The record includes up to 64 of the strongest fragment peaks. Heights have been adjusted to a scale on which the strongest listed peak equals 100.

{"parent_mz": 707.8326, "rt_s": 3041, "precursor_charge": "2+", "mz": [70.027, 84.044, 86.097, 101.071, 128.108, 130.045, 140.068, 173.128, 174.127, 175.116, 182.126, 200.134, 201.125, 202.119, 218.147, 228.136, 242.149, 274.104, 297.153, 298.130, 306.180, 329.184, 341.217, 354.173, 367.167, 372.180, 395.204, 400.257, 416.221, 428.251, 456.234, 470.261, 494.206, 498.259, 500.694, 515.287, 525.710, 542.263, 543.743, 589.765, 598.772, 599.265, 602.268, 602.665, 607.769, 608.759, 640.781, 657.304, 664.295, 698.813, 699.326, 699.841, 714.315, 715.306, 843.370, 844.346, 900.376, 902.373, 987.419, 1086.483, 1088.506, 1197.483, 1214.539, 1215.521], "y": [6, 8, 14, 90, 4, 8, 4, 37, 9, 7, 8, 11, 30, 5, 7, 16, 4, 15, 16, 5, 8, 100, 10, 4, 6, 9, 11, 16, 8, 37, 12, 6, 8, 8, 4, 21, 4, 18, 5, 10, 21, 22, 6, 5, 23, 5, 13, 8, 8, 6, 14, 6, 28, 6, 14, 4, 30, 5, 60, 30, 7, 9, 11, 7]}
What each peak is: [(175.116, "y1"), (395.204, "y3"), (542.263, "y4"), (657.304, "y5"), (714.315, "y6"), (843.370, "y7"), (900.376, "y8"), (987.419, "y9"), (494.206, "y9++"), (1086.483, "y10"), (543.743, "y10++"), (1214.539, "y11"), (607.769, "y11++"), (201.125, "b2"), (329.184, "b3"), (428.251, "b4"), (515.287, "b5"), (598.772, "y11-H2O++"), (599.265, "y11-NH3++"), (498.259, "b5-NH3"), (173.128, "a2"), (400.257, "a4"), (699.326, "p-NH3++"), (228.136, "int QV"), (242.149, "int LQ"), (274.104, "int SGE"), (341.217, "int LQV"), (84.044, "immonium E-H2O"), (86.097, "immonium L/I"), (101.071, "immonium Q")]
Proposed peptides:
* SLQVSGEGDFGYR - secure
Mods: none | Matched intensity: 75% | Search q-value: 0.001 | Order taken from the database: S1-L2, G11-Y12

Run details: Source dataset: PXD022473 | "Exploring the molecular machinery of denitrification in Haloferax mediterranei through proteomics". This one is from Haloferax mediterranei ATCC 33500. Proteins were subjected to digestion with trypsin. The fragmentation method was CID.